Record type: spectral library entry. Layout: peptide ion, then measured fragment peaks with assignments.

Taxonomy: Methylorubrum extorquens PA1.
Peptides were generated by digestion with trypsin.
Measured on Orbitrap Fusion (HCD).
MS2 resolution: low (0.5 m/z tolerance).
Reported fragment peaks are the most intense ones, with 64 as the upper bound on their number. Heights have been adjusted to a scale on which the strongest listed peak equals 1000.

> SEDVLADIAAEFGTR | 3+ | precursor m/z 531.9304
115.20 | 91; 120.13 | 195 immonium F; 133.28 | 75; 143.06 | 124; 147.11 | 158;
173.07 | 77; 175.17 | 106 y1; 185.17 | 131; 187.09 | 105; 189.09 | 228 a2;
191.07 | 126; 201.02 | 174; 215.06 | 139; 217.03 | 282 b2; 231.17 | 97;
240.70 | 104 y4²⁺; 259.11 | 74 y2-NH3; 276.07 | 106 y2; 287.27 | 144; 300.18 | 192;
316.15 | 100 y3-NH3; 326.40 | 127; 328.20 | 85; 331.98 | 324 b3; 333.10 | 503 y3;
334.17 | 72; 371.19 | 87; 399.37 | 89; 403.22 | 152 a4; 413.19 | 88 b4-H2O or b8-H2O²⁺;
431.19 | 213 b4; 432.17 | 108; 461.28 | 112; 463.21 | 78 y4-NH3; 479.21 | 148;
480.22 | 1000 y4; 481.20 | 307 y4 isotope; 482.41 | 76; 496.05 | 113; 502.26 | 95;
514.50 | 129; 516.34 | 101; 517.29 | 83; 520.25 | 87; 526.29 | 115;
542.95 | 82; 544.32 | 160 b5; 545.31 | 137; 591.29 | 81 y5-H2O; 592.45 | 75;
597.23 | 84 b6-H2O; 609.36 | 653 y5; 610.32 | 266 y5 isotope; 615.40 | 172 b6; 680.36 | 922 y6;
681.34 | 477 y6 isotope; 712.27 | 101; 730.37 | 348 b7; 731.43 | 283; 751.46 | 860 y7;
752.46 | 371 y7 isotope; 843.45 | 84 b8; 864.53 | 83 y8; 979.65 | 92 y9
How sure: firm